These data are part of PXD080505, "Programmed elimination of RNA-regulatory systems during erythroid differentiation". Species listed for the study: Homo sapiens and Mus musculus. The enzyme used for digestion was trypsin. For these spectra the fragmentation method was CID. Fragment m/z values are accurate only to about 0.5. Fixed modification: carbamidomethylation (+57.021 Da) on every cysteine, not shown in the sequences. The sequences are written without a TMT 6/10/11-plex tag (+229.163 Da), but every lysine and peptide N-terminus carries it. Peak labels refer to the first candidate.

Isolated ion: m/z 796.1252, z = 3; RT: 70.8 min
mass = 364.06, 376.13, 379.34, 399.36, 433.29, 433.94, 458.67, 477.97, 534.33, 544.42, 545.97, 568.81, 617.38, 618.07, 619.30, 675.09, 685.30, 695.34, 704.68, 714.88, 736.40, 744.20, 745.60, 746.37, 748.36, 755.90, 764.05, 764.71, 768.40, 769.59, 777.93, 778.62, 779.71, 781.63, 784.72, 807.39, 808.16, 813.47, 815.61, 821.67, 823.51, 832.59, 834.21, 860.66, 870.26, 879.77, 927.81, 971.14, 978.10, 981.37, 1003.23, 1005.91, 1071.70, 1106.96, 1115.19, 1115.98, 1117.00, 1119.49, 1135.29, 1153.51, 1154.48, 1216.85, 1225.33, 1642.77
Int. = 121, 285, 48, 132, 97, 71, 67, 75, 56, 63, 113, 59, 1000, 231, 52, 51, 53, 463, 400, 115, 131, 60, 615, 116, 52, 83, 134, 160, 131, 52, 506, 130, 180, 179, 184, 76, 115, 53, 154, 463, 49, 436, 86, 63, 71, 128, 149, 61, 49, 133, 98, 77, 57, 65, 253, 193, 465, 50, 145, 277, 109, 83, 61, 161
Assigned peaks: 376.13 y1; 433.29 y2; 534.33 y3; 745.60 y5; 832.59 y6; 1153.51 y9; 815.61 y13²⁺; 379.34 b3²⁺; 617.38 b7²⁺; 704.68 b9²⁺; 777.93 b10²⁺; 821.67 b11²⁺; 870.26 b12²⁺; 1216.85 b7-NH3; 1154.48 y9+i
Top candidate: GLKLTFDSSFSPNTGK
Match confidence: confident, 99%
Elemental formula: C100[13C]12H179N22[15N]3O31
Precursor error: +1.1 ppm
Bonds covered: 9 of 15
Measured neutral mass: 2385.354 Da
Stretches of unproven order: G1-K3, L4-D7